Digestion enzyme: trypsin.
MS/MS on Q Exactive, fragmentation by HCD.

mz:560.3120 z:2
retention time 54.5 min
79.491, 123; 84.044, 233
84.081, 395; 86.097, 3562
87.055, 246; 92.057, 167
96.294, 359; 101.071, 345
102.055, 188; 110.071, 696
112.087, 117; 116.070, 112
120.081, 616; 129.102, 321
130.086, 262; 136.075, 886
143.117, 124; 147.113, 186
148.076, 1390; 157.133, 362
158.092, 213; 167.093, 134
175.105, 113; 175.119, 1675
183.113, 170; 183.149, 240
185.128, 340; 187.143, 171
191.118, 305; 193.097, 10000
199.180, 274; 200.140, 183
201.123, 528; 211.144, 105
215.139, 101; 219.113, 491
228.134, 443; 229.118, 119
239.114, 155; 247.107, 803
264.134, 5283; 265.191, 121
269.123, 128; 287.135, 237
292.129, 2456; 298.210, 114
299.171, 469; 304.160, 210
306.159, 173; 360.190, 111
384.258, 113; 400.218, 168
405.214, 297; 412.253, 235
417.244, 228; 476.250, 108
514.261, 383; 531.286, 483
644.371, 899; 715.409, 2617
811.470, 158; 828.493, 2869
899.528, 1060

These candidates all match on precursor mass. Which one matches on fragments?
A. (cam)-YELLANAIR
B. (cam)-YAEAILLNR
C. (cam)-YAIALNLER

(cam)-YAIALNLER, option C.

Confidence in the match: very likely
Peak labels:
84.044 → E-H2O immonium
86.097 → L/I immonium
87.055 → N immonium
102.055 → E immonium
112.087 → R-NH3 immonium
136.075 → Y immonium
157.133 → internal AI-CO
158.092 → y1-NH3
175.119 → y1
185.128 → internal AI
193.097 → a1
200.140 → internal LN-CO
228.134 → internal LN
264.134 → a2
287.135 → y2-NH3
292.129 → b2
298.210 → internal IAL
299.171 → internal ALN
304.160 → y2
400.218 → y3-NH3
405.214 → b3
412.253 → internal IALN
417.244 → y3
476.250 → b4
514.261 → y4-NH3
531.286 → y4
644.371 → y5
715.409 → y6
811.470 → y7-NH3
828.493 → y7
899.528 → y8